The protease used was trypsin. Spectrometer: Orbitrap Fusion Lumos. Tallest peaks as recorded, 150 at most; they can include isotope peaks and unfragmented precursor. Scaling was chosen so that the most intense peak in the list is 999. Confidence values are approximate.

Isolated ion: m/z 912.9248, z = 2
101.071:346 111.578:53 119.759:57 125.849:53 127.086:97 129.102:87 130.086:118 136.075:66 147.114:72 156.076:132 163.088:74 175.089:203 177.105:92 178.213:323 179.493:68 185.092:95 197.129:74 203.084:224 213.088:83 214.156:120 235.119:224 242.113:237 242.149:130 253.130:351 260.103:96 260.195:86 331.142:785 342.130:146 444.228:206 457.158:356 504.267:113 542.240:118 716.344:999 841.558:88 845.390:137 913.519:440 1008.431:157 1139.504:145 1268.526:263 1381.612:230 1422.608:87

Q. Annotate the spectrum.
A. 101.071 (imm. Q) | 129.102 (y1-H2O) | 130.086 (y1-NH3) | 136.075 (imm. Y) | 147.114 (y1) | 175.089 (a2) | 185.092 (internal-PD-CO) | 203.084 (b2) | 213.088 (internal-PD) | 214.156 (internal-QI-CO) | 242.149 (internal-QI) | 260.103 (internal-MQ) | 260.195 (y2) | 331.142 (b3) | 342.130 (internal-EPD) | 444.228 (b4) | 457.158 (internal-PDED) | 504.267 (y4) | 716.344 (y6) | 845.390 (y7) | 1008.431 (y8) | 1139.504 (y9) | 1268.526 (y10) | 1381.612 (y11)

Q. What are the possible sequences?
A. AMQIIEMYEPDEDLK
Match confidence: almost certain, 99%

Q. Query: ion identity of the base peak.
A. m/z 716.344 is y6: the last 6 residues (PDEDLK), charge 1+.

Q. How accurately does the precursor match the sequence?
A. That is an error of +1.6 ppm, since the calculated m/z is 912.9233.